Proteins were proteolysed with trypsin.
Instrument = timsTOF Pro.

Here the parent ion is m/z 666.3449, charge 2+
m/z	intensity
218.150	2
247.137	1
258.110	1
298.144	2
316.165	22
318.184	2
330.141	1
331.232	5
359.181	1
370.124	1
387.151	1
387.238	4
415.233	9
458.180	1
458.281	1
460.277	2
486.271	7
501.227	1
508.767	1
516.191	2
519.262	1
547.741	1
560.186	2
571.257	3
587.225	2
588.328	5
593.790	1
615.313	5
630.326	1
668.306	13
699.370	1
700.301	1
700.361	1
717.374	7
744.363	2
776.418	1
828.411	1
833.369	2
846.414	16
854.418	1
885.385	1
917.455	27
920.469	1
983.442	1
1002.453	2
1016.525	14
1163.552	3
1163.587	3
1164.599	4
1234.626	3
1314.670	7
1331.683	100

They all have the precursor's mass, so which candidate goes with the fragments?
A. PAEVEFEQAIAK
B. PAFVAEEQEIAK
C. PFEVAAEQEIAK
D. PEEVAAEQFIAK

B (PAFVAEEQEIAK).

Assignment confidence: 99%
Peak assignments: {"y2": 218.150, "y3": 331.232, "y4": 460.277, "y5": 588.328, "y6": 717.374, "y7": 846.414, "y8": 917.455, "y9": 1016.525, "y9^2": 508.767, "y10": 1163.587, "y11": 1234.626, "b3": 316.165, "b4": 415.233, "b5": 486.271, "b6": 615.313, "b7": 744.363, "y6-H2O": 699.370, "y6-NH3": 700.361, "y7-H2O": 828.411, "b9-H2O": 983.442, "a4": 387.238, "precursor": 1331.683, "int EQ": 258.110, "int EEQ": 387.151, "int EEQE": 516.191}